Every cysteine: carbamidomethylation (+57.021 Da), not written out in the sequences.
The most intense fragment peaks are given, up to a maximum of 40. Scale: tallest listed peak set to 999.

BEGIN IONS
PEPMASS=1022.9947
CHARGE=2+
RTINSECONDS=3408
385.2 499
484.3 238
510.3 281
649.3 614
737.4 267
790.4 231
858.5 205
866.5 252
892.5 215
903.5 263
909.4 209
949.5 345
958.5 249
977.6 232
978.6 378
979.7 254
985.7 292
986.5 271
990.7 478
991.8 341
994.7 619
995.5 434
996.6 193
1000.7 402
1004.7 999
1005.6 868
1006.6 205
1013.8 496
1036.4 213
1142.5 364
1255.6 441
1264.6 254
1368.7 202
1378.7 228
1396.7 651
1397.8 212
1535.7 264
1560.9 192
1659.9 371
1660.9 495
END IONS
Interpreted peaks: 510.3 [y4], 649.3 [a6], 737.4 [y7], 790.4 [b7], 866.5 [y8], 903.5 [b8], 995.5 [y9], 996.6 [y9 13C], 1013.8 [prec-18^2+], 1142.5 [y10], 1255.6 [y11], 1368.7 [y12], 1535.7 [b14]
Peptide matches:
* DFGLDEILM(ox)EEGGIYSLK - 90%
PTMs: oxidation on M9
Chemical formula: C91H141N19O32S
Theoretical neutral mass: 2043.9711 Da
Precursor error: +1.8 ppm
Explained intensity: 30%
Backbone bonds with an ion: 7 of 17
Cleavage: one end was not made by the enzyme

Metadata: Recorded for this sample: run type: standard; material: synthetic tryptic peptide pool. Data were collected with CID fragmentation on Orbitrap Fusion ETD. The fragment scans are low resolution (about ±0.5 m/z). The sample consists of synthetic peptides.